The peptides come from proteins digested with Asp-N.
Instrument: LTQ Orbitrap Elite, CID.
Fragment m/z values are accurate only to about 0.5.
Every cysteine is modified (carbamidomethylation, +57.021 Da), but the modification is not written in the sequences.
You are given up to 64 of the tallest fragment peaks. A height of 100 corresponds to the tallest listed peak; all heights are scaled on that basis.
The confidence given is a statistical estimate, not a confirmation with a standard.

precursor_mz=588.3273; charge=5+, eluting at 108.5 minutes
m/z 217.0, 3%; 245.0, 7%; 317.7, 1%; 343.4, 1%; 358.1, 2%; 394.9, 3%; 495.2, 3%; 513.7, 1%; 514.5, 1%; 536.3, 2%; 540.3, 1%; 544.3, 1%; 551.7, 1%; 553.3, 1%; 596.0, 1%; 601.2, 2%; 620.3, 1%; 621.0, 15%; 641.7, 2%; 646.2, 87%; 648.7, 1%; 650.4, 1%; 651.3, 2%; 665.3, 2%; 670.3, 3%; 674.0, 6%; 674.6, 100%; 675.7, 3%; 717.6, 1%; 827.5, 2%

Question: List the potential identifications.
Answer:
- DEITVDELEKLNPLKLVLSPGPGHPAR [99%]

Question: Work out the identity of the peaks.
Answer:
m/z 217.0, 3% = a2; 245.0, 7% = b2; 317.7, 1% = unassigned; 343.4, 1% = unassigned; 358.1, 2% = unassigned; 394.9, 3% = y8 2+; 495.2, 3% = unassigned; 513.7, 1% = unassigned; 514.5, 1% = unassigned; 536.3, 2% = unassigned; 540.3, 1% = unassigned; 544.3, 1% = unassigned; 551.7, 1% = unassigned; 553.3, 1% = unassigned; 596.0, 1% = unassigned; 601.2, 2% = y12 2+; 620.3, 1% = unassigned; 621.0, 15% = unassigned; 641.7, 2% = unassigned; 646.2, 87% = unassigned; 648.7, 1% = unassigned; 650.4, 1% = unassigned; 651.3, 2% = unassigned; 665.3, 2% = unassigned; 670.3, 3% = unassigned; 674.0, 6% = unassigned; 674.6, 100% = unassigned; 675.7, 3% = unassigned; 717.6, 1% = unassigned; 827.5, 2% = unassigned

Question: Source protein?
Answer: Multifunctional tryptophan biosynthesis protein (trp1, Q92370), residues 60 to 86.